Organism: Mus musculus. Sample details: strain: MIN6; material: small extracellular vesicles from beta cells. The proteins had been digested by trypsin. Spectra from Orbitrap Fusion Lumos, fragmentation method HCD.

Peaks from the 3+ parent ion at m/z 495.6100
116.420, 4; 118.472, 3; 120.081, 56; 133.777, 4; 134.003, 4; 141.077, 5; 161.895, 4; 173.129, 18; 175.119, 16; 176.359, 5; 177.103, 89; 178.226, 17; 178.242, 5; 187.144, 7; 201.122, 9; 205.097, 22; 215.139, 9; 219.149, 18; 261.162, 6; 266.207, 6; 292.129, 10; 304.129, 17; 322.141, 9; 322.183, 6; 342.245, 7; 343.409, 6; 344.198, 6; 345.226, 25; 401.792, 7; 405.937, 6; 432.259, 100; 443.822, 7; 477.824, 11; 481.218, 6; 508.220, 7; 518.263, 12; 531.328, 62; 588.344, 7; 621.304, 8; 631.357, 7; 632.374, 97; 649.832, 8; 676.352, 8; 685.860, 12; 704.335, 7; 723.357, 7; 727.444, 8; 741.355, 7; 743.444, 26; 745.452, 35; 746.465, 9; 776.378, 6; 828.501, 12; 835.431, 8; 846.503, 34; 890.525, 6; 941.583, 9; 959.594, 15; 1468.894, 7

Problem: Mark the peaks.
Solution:
- 175.12: y1
- 345.23: y3
- 432.26: y4
- 531.33: y5
- 632.37: y6
- 745.45: y7
- 846.50: y8
- 959.59: y9
- 205.10: b2
- 292.13: b3
- 727.44: y7-H2O
- 828.50: y8-H2O
- 941.58: y9-H2O
- 588.34: y11-H2O++
- 508.22: b5-H2O
- 621.30: b6-H2O
- 835.43: b8-H2O
- 177.10: a2
- 173.13: internal-TV-CO
- 187.14: internal-LT-CO
- 201.12: internal-TV
- 215.14: internal-LT
- 261.16: internal-FL
- 304.13: internal-FSS-H2O
- 322.14: internal-FSS
- 120.08: imm(F)

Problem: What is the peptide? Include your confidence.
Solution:
1) GFSSFLTLTVSGLR, probability 99%

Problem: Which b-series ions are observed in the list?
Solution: b2 and b3.

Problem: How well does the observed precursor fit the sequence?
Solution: Referenced to the computed m/z of 495.6084, the error is +3.2 ppm.

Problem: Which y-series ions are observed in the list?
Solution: y1, y3, y4, y5, y6, y7, y8 and y9.